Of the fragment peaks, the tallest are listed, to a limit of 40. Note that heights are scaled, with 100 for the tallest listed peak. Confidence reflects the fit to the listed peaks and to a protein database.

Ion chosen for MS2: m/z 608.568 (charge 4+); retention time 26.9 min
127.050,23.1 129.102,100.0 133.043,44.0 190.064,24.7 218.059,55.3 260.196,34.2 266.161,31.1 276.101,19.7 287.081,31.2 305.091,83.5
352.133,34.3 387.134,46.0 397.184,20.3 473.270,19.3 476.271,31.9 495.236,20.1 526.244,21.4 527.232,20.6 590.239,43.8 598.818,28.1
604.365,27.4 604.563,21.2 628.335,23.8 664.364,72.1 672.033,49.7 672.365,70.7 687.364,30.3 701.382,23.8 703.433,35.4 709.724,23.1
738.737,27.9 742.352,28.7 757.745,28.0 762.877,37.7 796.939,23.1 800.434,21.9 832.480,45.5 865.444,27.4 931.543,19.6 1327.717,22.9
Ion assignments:
mz,ion
260.196,y(2)
476.271,y(4)
604.365,y(5)
703.433,y(6)
832.480,y(7)
931.543,y(8)
1327.717,y(13)
664.364,y(13)^2+
796.939,y(15)^2+
672.033,y(19)^3+
709.724,y(20)^3+
738.737,y(21)^3+
757.745,y(22)^3+
218.059,b(2)
305.091,b(3)
287.081,b(3)-H2O
742.352,b(15)-NH3^2+
133.043,a(1)
190.064,a(2)
266.161,internal HK
397.184,internal PGGGQ
473.270,internal KSEK
672.365,y(19)^3+ isotope
Interpretation: C[Carbamidomethyl]GSLGNIHHKPGGGQVEVKSEKL - 99%
Elemental formula: C103H171N33O33S
Backbone bonds with an ion: 12 of 22
Precursor neutral mass: 2430.243 Da
Specificity: one end was not made by the enzyme
Order not fixed by the main ion series: G5-H8, H9-K10, P11-Q15, S20-E21, K22-L23

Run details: Sample from Homo sapiens. For digestion, chymotrypsin was used. Instrument: Orbitrap Eclipse, HCD.